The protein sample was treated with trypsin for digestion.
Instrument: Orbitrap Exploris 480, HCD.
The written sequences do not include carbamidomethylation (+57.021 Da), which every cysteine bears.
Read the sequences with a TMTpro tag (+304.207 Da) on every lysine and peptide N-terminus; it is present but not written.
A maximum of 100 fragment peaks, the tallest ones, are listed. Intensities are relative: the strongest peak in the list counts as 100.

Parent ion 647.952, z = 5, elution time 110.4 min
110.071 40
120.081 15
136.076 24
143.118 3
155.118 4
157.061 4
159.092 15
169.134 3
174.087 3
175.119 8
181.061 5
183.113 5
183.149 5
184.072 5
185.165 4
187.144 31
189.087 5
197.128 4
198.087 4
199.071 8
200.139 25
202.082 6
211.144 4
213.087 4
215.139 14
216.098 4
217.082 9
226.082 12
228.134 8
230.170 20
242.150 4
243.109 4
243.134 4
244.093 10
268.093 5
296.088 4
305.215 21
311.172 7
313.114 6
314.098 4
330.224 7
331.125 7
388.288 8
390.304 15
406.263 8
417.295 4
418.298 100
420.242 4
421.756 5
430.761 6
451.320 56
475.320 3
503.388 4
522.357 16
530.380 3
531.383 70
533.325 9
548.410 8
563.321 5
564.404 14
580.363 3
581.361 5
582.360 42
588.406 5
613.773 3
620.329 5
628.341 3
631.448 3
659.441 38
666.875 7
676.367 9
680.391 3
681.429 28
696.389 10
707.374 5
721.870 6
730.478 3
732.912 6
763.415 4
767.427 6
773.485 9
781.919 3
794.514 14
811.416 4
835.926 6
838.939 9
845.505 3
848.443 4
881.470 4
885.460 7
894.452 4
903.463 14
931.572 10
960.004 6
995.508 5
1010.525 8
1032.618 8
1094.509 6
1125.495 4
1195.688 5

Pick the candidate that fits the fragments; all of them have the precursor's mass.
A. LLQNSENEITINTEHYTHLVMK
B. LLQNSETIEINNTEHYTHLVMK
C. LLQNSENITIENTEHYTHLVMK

C

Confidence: secure
Ion assignments: {"418.298": "b1", "531.383": "b2", "451.320": "y1", "582.360": "y2", "110.071": "imm H", "659.441": "b3", "187.144": "IT-CO internal", "681.429": "y3", "200.139": "NI-CO internal", "136.076": "imm Y", "305.215": "tag ion", "390.304": "a1", "794.514": "y4", "903.463": "y12(2+)", "215.139": "IT internal", "226.082": "EN-H2O internal", "244.093": "EN internal", "931.572": "y5", "773.485": "b4", "217.082": "SE internal", "838.939": "y11(2+)", "1032.618": "y6", "228.134": "NI internal", "1010.525": "y14(2+)", "199.071": "SE-H2O internal", "666.875": "y8(2+)", "331.125": "NSE internal", "885.460": "b20(3+)", "202.082": "NS internal", "960.004": "y13(2+)", "313.114": "NSE-H2O internal", "184.072": "NS-H2O internal", "1195.688": "y7", "189.087": "SE-CO internal", "197.128": "IT-H2O internal", "503.388": "a2", "894.452": "y12-H2O(2+)", "243.109": "QN internal", "243.134": "IE internal", "242.150": "LQ internal", "198.087": "NT-H2O internal", "216.098": "NT internal", "174.087": "NS-CO internal", "781.919": "y10(2+)", "631.448": "a3"}